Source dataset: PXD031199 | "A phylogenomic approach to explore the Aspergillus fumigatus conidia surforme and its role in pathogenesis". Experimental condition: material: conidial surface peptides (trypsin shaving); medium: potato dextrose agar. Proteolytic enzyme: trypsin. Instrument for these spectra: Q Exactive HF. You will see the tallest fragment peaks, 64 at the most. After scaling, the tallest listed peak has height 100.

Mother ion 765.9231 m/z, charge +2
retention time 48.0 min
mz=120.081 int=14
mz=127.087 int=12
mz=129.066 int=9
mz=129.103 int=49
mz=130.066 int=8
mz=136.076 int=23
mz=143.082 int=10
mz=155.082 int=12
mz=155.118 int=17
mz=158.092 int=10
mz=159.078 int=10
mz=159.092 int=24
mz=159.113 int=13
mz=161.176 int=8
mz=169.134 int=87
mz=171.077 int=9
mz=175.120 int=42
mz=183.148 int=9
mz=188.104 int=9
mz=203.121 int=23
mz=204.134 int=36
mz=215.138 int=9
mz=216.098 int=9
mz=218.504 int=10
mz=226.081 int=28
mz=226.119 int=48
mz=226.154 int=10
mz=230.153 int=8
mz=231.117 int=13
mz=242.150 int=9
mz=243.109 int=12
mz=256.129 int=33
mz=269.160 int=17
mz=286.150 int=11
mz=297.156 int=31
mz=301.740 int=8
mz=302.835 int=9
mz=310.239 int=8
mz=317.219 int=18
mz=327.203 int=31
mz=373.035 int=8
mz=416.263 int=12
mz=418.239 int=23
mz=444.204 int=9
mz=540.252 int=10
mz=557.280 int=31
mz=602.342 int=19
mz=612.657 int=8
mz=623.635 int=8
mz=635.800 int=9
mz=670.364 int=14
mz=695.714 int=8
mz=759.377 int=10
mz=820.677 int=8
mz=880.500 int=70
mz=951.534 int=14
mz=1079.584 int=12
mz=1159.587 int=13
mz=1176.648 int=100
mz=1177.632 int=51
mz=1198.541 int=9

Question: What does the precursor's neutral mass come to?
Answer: M = (m/z − 1.00728) × 2 = 1529.832 Da.

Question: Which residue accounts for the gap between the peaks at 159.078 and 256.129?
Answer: The separation is 97.051, consistent with proline (P) at residue mass 97.053.

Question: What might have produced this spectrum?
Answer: TGPVPGAAPLLPNNGR (prob. 99%)

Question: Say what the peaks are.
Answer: y_1-NH3 158.09; b_2 159.08; y_1 175.12; PGA internal 226.12; b_3 256.13; PGAA internal 297.16; y_5-NH3 540.25; y_5 557.28; y_6 670.36; y_8 880.50; y_9 951.53; y_11 1079.58; y_12 1176.65

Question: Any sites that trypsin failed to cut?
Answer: Zero.

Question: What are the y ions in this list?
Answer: y1, y5, y6, y8, y9, y11 and y12.

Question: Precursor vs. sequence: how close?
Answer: Theoretical m/z = 765.9230, thus error = +0.1 ppm.